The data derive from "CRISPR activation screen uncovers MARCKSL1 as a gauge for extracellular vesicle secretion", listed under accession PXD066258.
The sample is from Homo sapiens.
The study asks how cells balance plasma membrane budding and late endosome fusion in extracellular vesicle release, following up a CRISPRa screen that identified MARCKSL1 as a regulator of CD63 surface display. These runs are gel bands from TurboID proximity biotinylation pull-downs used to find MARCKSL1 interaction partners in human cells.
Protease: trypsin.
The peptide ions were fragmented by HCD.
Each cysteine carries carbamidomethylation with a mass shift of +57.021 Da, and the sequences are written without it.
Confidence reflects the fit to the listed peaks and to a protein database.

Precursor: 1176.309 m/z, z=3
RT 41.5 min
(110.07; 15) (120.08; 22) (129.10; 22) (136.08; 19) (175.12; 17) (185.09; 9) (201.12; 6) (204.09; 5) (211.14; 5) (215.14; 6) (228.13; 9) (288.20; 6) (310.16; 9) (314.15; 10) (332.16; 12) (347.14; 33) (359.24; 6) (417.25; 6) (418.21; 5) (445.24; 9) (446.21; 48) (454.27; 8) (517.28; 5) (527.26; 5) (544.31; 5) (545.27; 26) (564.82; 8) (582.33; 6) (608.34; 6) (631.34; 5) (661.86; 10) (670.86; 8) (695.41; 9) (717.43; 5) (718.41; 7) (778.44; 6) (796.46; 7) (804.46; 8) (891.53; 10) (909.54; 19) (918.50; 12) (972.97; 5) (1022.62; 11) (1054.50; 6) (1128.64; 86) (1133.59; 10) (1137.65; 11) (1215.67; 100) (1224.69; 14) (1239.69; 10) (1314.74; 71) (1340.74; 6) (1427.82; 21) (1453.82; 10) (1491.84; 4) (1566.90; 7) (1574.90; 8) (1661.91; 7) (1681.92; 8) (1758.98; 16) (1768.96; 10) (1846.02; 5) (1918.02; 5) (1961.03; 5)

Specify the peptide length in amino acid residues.
The peptide is 33 residues long.

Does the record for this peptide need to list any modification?
Modifications to report: none.

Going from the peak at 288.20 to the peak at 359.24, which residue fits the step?
The separation is 71.04, consistent with alanine (A) at residue mass 71.04.

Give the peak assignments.
175.12 y1 +R | 288.20 y2 +L | 359.24 y3 +A | 717.43 y7 | 804.46 y8 +S | 918.50 y9 +N | 1128.64 y11 +PL | 564.82 y11(2+) | 1215.67 y12 +S | 608.34 y12(2+) | 1314.74 y13 +V | 1427.82 y14 +I | 1574.90 y15 +F | 1661.91 y16 +S | 1758.98 y17 +P | 1846.02 y18 +S | 1961.03 y19 +D | 1491.84 y28(2+) | 347.14 b3 +SMQ | 446.21 b4 +V | 545.27 b5 +V | 1239.69 b11 | 1340.74 b12 +T | 670.86 b12(2+) | 1453.82 b13 +I | 1566.90 b14 +I | 1681.92 b15 +D | 1768.96 b16 +S | 527.26 b5-H2O | 661.86 b12-H2O(2+) | 718.41 b13-H2O(2+) | 418.21 a4 | 517.28 a5 | 185.09 internal SP | 211.14 internal PL | 215.14 internal IT | 228.13 internal QV | 314.15 internal PSF-H2O | 332.16 internal PSF | 445.24 internal PSFI | 454.27 internal PLDK | 544.31 internal PSFIV | 582.33 internal PLDKQ | 631.34 internal PSFIVS | 695.41 internal PLDKQI | 120.08 Imm-F

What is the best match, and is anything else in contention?
SMQVVPLDKQITIIDSPSFIVSPLNSSSALALR (99%)

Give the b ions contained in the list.
b3, b4, b5, b11, b12, b13, b14, b15 and b16.

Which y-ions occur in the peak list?
y1, y2, y3, y7, y8, y9, y11, y12, y13, y14, y15, y16, y17, y18, y19 and y28.

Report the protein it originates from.
Guanine nucleotide-binding protein-like 3 (GNL3, Q9BVP2), residues 291 to 323.